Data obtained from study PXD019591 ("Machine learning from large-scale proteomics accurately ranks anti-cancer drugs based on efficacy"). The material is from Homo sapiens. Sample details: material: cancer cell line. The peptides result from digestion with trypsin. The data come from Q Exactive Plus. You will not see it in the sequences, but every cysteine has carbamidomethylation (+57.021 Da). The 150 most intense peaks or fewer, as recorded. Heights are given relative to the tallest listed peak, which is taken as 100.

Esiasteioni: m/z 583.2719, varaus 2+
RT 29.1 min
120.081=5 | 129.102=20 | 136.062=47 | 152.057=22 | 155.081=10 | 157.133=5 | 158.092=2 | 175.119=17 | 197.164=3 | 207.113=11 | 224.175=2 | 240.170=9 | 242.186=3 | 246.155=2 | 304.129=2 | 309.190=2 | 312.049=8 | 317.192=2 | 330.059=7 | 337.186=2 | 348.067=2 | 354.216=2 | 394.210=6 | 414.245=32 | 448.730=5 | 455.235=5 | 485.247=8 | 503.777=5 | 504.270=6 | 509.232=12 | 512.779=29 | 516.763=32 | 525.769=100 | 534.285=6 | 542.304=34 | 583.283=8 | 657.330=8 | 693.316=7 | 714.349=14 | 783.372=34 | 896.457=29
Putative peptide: KPQAGT[Phospho]GEAAR
Estimated probability: 90%
Also possible: none
Modified residues: phosphorylation on T6 | Theoretical neutral mass: 1164.5289 Da | Mass error: +0.3 ppm | Matched intensity: 10% | Bonds covered: 4 of 10 | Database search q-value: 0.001 | Protein match: Protein FAM27A/B/C (FAM27B, Q5VT28) | Residues whose order the peaks leave open: K1-Q3, A4-E8
Marked peaks: 175.119 -> y1; 714.349 -> y8-H3PO4; 485.247 -> y5-H2O; 534.285 -> p-H3PO4^2+; 337.186 -> b3-NH3; 246.155 -> y2; 354.216 -> b3; 158.092 -> y1-NH3; 317.192 -> y3